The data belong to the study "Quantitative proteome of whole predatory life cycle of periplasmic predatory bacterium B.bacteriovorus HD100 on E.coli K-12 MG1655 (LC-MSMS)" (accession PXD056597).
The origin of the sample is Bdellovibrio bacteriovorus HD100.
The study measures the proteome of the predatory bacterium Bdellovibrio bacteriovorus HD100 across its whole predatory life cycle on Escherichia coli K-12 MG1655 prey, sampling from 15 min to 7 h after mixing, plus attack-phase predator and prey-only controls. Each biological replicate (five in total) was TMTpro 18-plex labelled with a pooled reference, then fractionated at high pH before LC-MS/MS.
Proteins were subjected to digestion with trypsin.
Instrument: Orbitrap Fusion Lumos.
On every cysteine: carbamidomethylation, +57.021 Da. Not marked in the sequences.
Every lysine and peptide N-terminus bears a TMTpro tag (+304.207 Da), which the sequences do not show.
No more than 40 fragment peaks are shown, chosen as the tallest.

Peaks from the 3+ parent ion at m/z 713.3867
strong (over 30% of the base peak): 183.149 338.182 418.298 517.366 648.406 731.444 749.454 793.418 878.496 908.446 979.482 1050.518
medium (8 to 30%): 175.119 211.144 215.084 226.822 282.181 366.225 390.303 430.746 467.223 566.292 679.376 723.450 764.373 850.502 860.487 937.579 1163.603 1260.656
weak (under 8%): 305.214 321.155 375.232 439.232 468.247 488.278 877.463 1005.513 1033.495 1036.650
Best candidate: LVMTEPLAADNIVEYR (99%)
Modifications: only the fixed ones | Calculated monoisotopic mass: 2137.1414 Da | Error: -1.5 ppm | Explained intensity: 84% | Protein match: Polyketide cyclase (Bd3674, Q6MH82) | Taxon: Bdellovibrio bacteriovorus | Order not shown by the fragments: none
What each peak is: {"y1": 175.119, "int PL-CO": 183.149, "int PL": 211.144, "int PLA": 282.181, "cleaved tag": 305.214, "y2-NH3": 321.155, "y2": 338.182, "a1": 390.303, "b1": 418.298, "y3": 467.223, "int PLAAD": 468.247, "b2": 517.366, "y4": 566.292, "b3": 648.406, "y5": 679.376, "b4-H2O": 731.444, "b4": 749.454, "y6": 793.418, "a5": 850.502, "b5-H2O": 860.487, "b5": 878.496, "y7": 908.446, "y8": 979.482, "y9-NH3": 1033.495, "y9": 1050.518, "y10": 1163.603, "y11": 1260.656}
Probably co-isolated: ESGADIQVVTLPVAAIPR, charge 3, m/z 714.08; its peaks: y7 723.450, b5 764.373, b6 877.463, y9 937.579, b7 1005.513, y10 1036.650